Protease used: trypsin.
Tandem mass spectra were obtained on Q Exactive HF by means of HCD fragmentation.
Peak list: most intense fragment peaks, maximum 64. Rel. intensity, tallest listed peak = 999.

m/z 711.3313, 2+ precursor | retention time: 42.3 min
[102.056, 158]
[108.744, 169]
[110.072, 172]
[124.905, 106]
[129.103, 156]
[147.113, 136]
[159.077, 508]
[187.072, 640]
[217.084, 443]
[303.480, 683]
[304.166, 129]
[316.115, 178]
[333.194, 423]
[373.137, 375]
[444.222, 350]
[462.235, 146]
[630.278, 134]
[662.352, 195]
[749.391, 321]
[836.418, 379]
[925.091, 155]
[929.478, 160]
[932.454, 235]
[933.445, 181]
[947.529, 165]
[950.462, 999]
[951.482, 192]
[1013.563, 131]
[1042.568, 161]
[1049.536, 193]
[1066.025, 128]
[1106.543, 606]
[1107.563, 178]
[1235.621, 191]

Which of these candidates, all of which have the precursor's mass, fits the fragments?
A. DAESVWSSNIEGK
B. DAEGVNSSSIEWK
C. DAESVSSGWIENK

Which one? B, DAEGVNSSSIEWK. The number of matched b and y ions is 4 for A, 12 for B and 4 for C.

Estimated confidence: secure
Fragment annotation:
102.056 imm E
129.103 y1-H2O+
147.113 y1+
159.077 a2+
187.072 b2+
316.115 b3+
333.194 y2+
373.137 b4+
444.222 y3-H2O+
462.235 y3+
662.352 y5+
749.391 y6+
836.418 y7+
932.454 y8-H2O+
933.445 y8-NH3+
950.462 y8+
1049.536 y9+
1106.543 y10+